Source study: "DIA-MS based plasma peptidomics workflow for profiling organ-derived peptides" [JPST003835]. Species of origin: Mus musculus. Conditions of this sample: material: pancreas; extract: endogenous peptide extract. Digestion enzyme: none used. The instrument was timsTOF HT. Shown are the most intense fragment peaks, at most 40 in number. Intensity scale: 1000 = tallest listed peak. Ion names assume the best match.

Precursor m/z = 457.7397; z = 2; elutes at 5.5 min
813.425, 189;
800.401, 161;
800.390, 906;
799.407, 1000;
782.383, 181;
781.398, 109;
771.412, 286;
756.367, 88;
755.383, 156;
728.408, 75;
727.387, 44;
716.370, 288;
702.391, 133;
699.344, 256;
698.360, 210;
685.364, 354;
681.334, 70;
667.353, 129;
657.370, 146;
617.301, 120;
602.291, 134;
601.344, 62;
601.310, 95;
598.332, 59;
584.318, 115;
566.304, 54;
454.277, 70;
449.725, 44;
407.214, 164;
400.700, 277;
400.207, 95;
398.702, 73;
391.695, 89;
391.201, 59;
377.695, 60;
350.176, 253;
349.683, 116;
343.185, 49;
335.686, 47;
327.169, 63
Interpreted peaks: y6 at 617.301; y7 at 716.370; y8 at 813.425; y8^2 at 407.214; b4 at 454.277; b6 at 598.332; b7 at 685.364; b7^2 at 343.185; b8 at 799.407; b8^2 at 400.207; y7-H2O at 698.360; y7-NH3 at 699.344; y7-H2O^2 at 349.683; y7-NH3^2 at 350.176; y8-NH3^2 at 398.702; b7-H2O at 667.353; b8-H2O at 781.398; b8-NH3 at 782.383; b8-H2O^2 at 391.201; b8-NH3^2 at 391.695; a7 at 657.370; a8 at 771.412; internal-PVRSGS at 584.318
Possible identities:
1. TPVRSGSNP (99%)
Molecular formula: C37H63N13O14
Precursor error: +3.4 ppm
Explained intensity: 64%
Backbone bonds with an ion: 7 of 8
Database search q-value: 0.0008
From protein: Islet amyloid polypeptide (Iapp, P12968)
Residues: 24-32
Neutral mass: 913.465 Da